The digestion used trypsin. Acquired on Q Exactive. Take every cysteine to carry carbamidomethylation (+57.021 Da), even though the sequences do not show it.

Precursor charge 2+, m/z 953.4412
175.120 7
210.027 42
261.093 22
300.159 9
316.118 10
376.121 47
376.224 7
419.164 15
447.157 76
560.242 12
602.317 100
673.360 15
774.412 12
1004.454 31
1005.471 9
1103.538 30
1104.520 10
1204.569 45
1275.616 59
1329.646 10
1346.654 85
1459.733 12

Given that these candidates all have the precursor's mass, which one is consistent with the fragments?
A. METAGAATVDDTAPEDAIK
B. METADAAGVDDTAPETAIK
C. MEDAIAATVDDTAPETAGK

C

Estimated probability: 0.99
Fragment annotation: b2 261.093, internal-DAI 300.159, internal-EDA 316.118, b3 376.121, y4 376.224, a4 419.164, b4 447.157, b5 560.242, y6 602.317, y7 673.360, y8 774.412, y10 1004.454, y11 1103.538, y12 1204.569, y13 1275.616, y14-NH3 1329.646, y14 1346.654, y15 1459.733